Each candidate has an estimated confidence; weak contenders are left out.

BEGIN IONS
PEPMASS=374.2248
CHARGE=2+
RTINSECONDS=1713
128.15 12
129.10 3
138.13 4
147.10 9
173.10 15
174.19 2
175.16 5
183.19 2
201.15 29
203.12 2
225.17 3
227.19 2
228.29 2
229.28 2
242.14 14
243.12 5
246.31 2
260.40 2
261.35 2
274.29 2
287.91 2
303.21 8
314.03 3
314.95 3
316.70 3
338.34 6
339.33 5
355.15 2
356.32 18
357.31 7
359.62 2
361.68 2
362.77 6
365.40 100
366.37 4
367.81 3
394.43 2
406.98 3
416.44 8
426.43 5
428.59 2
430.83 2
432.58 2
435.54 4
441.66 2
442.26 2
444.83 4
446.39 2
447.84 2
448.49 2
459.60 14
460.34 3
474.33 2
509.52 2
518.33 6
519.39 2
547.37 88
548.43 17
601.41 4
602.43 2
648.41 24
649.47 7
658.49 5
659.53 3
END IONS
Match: VTMIGVK, 70%; alternatively VTMLGVK, 25%
Mass alone cannot separate the I and L versions.
Observed mass: 746.435 Da
Interpreted peaks for the first candidate: 147.10 -> y1, 173.10 -> a2, 201.15 -> b2, 228.29 -> y2-H2O, 246.31 -> y2, 303.21 -> y3, 365.40 -> precursor-H2O(2+), 547.37 -> y5, 548.43 -> y5 M+1, 601.41 -> b6, 602.43 -> b6 M+1, 648.41 -> y6, 649.47 -> y6 M+1

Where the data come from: The sample under study is from Magallana gigas. Experimental condition: material: gill mitochondria. The peptides result from digestion with trypsin. Fragmentation mode: CID. Fragments were measured at unit resolution, so match them within 0.5 m/z.